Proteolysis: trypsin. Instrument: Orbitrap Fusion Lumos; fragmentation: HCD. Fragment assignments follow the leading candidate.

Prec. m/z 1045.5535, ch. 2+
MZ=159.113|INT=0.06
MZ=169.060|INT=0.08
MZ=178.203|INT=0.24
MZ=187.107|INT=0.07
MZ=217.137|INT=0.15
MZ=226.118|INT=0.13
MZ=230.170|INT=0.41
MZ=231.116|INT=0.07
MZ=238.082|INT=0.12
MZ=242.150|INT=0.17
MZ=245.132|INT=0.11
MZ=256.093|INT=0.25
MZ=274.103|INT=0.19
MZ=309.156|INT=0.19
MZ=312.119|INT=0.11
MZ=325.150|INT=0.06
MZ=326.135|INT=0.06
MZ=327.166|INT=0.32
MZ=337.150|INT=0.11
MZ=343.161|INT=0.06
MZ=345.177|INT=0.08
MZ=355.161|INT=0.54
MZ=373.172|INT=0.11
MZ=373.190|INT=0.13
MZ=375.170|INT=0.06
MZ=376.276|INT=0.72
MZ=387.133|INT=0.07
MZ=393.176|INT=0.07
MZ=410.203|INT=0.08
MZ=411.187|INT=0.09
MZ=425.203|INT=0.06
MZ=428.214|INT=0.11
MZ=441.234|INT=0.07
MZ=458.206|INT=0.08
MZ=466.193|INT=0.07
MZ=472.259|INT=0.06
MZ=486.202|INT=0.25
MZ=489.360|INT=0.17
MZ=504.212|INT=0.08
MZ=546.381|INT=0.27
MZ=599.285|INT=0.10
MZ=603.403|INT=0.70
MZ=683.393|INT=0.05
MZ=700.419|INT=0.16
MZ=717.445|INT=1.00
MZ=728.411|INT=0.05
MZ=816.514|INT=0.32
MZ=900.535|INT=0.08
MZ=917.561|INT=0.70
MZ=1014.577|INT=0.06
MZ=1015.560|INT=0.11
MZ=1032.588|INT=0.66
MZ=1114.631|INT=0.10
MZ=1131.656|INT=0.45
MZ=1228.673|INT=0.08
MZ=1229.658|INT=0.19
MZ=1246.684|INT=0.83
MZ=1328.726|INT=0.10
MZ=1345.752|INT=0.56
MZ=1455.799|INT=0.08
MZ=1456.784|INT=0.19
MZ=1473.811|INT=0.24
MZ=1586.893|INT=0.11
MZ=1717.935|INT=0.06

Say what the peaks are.
376.276: y1, 489.360: y2, 546.381: y3, 603.403: y4, 717.445: y5, 816.514: y6, 917.561: y7, 1032.588: y8, 1131.656: y9, 1246.684: y10, 1345.752: y11, 1473.811: y12, 1586.893: y13, 1717.935: y14, 274.103: b3, 373.172: b4, 504.212: b5, 700.419: y5-NH3, 900.535: y7-NH3, 1014.577: y8-H2O, 1015.560: y8-NH3, 1114.631: y9-NH3, 1228.673: y10-H2O, 1229.658: y10-NH3, 1328.726: y11-NH3, 1455.799: y12-H2O, 1456.784: y12-NH3, 169.060: b2-H2O, 256.093: b3-H2O, 355.161: b4-H2O, 486.202: b5-H2O, 599.285: b6-H2O, 345.177: a4, 159.113: int. SV-CO, 187.107: int. SV, 217.137: int. ML-CO, 231.116: int. VM, 242.150: int. LQ, 245.132: int. ML, 343.161: int. QVD, 373.190: int. MLQ, 375.170: int. GSVM, 472.259: int. VMLQ, 230.170: whole tag

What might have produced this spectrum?
EGSVMLQVDVDTVNGGLK[+229.1629], high